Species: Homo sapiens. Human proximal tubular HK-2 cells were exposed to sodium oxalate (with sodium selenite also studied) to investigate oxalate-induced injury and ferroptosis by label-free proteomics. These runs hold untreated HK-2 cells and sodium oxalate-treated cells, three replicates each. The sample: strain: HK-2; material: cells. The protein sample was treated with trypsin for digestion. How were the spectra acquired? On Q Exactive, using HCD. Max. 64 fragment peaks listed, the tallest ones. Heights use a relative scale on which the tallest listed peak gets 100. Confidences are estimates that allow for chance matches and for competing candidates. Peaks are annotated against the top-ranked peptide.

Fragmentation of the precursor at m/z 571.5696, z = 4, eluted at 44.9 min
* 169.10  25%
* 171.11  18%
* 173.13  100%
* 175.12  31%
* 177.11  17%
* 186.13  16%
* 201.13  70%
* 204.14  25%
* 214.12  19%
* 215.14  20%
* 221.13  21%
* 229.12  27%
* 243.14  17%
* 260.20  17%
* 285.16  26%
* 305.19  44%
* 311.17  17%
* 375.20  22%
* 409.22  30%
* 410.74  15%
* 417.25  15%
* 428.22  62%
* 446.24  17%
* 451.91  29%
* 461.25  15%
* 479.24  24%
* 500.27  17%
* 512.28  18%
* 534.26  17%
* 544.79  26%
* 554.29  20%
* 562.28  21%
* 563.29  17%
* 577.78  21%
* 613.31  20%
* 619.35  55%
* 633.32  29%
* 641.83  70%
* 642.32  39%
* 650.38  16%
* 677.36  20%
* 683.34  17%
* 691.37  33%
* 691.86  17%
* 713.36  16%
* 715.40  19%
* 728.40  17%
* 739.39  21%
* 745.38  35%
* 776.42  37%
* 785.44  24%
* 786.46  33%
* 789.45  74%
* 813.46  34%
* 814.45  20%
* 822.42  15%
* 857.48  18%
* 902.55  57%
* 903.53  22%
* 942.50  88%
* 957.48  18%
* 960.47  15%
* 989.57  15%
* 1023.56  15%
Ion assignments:
- y2, 204.14
- y3, 305.19
- y6, 619.35
- y8, 789.45
- y9, 902.55
- b4, 534.26
- b9²⁺, 544.79
- b10²⁺, 613.31
- b10³⁺, 409.22
- b11²⁺, 641.83
- b11³⁺, 428.22
- b12²⁺, 691.37
- b12³⁺, 461.25
- b14²⁺, 776.42
- y2-H2O, 186.13
- y4-NH3²⁺, 201.13
- y7-NH3, 715.40
- b11-NH3²⁺, 633.32
- b13-NH3²⁺, 739.39
- int(GIN), 285.16
Top hit: KFEEPRPGFHGVLGINSITGK
Confidence in the match: secure, 99%
Mods: none
Chemical formula: C104H163N29O29
Monoisotopic mass: 2282.2172 Da
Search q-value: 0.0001
Protein match: Anoctamin-10 (ANO10, Q9NW15)
Position in protein: 280-300
Measured neutral mass: 2282.249 Da